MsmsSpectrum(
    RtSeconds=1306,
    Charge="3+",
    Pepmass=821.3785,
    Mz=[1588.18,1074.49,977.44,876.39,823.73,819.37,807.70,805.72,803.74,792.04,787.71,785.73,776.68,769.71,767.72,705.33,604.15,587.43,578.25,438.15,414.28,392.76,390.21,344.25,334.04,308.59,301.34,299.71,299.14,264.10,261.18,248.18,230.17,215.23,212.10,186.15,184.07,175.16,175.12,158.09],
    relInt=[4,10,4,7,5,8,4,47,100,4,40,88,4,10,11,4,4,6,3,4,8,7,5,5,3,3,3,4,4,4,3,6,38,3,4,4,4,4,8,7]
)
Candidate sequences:
- [+229.1629]-K[+229.1629]QS[+79.9663]AGPNS[+79.9663]PTGGGGGGGSGGTR	0.90
Modifications: a TMT 6/10/11-plex tag on the N-terminus, a TMT 6/10/11-plex tag on K1, phosphorylation on S3 and phosphorylation on S8
Error: -0.7 ppm
Explained intensity: 21%
Backbone bonds with an ion: 8 of 21
Matched peaks: 175.12 y1, 390.21 y4, 705.33 y9, 819.37 y11, 876.39 y12, 977.44 y13, 1074.49 y14, 587.43 b1, 158.09 y1-NH3, 392.76 b3-H3PO4++, 230.17 tag ion

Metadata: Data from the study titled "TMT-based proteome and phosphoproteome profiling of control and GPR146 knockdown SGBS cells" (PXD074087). The sample was prepared from Homo sapiens. The study asks how the orphan receptor GPR146 shapes protein abundance and phosphorylation signalling in human SGBS preadipocytes. Control and GPR146 knockdown cells (three replicates each) were multiplexed with TMT6plex and analysed as total proteome input and as TiO2-enriched phosphopeptides, each fractionated by high-pH reversed phase. Sample conditions: strain: SGBS; material: preadipocyte cells; extract: TiO2-enriched phosphopeptides; multiplexed conditions: control and GPR146 knockdown, 3 replicates each. Digestion was done with trypsin. Measured on Orbitrap Fusion Lumos (HCD).